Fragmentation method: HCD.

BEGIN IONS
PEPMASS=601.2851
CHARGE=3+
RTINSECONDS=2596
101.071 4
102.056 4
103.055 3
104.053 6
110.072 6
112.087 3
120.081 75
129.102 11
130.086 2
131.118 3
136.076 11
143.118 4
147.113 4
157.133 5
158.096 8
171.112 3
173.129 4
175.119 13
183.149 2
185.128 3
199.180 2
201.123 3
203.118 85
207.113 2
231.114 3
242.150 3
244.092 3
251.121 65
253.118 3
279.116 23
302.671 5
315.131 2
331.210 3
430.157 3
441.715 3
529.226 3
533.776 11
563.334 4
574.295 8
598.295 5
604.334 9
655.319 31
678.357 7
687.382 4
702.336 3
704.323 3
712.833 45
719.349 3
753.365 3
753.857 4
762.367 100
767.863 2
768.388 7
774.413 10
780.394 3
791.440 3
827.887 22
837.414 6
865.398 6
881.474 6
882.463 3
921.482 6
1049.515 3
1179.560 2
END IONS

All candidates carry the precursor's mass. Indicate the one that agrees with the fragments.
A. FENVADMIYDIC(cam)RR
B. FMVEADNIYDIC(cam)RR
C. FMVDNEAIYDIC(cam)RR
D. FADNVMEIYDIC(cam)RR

FMVDNEAIYDIC(cam)RR, labeled C. The number of matched b and y ions is 6 for A, 9 for B, 11 for C and 6 for D.

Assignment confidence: 99%
Assignments: 762.367 [y12^2+]; 120.081 [F immonium]; 251.121 [a2]; 712.833 [y11^2+]; 655.319 [y10^2+]; 279.116 [b2]; 827.887 [y13^2+]; 175.119 [y1]; 136.076 [Y immonium]; 533.776 [y8^2+]; 604.334 [y4]; 865.398 [y6-NH3]; 104.053 [M immonium]; 157.133 [internal AI-CO]; 598.295 [y9^2+]; 302.671 [y4^2+]; 102.056 [E immonium]; 753.857 [y12-NH3^2+]; 430.157 [internal DNEA]; 185.128 [internal AI]; 244.092 [internal NE]; 231.114 [internal MV]; 702.336 [y5-NH3]; 441.715 [y6^2+]; 1049.515 [y8-NH3]; 704.323 [y11-NH3^2+]; 112.087 [R-NH3 immonium]; 753.365 [y12-H2O^2+]; 315.131 [internal NEA]